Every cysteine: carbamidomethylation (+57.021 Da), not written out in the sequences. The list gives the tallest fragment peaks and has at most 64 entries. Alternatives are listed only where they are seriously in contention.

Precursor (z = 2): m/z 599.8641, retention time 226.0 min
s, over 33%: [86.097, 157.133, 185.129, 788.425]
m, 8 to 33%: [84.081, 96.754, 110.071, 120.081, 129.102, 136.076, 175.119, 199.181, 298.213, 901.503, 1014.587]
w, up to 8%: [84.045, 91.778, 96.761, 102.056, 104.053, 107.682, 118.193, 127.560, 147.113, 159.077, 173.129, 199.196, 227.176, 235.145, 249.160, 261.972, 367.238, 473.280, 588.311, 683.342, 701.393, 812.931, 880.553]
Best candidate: AIIISIDQVAR
Reliability: 99%
Intensity explained: 70% | Bond coverage: 7 of 10 | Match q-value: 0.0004 | Observed mass: 1197.714 Da
Ions assigned: {"84.05": "imm Q-NH3", "86.10": "imm L/I", "157.13": "a2", "175.12": "y1", "185.13": "b2", "199.18": "int. II-CO", "227.18": "int. II", "298.21": "b3", "473.28": "y4", "588.31": "y5", "701.39": "y6", "788.43": "y7", "901.50": "y8", "1014.59": "y9"}

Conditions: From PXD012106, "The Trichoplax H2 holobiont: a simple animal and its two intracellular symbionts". The sample originates from Trichoplax sp. H2. Conditions of this sample: material: whole animals. Protease: trypsin. Which instrument and fragmentation? Q Exactive and HCD.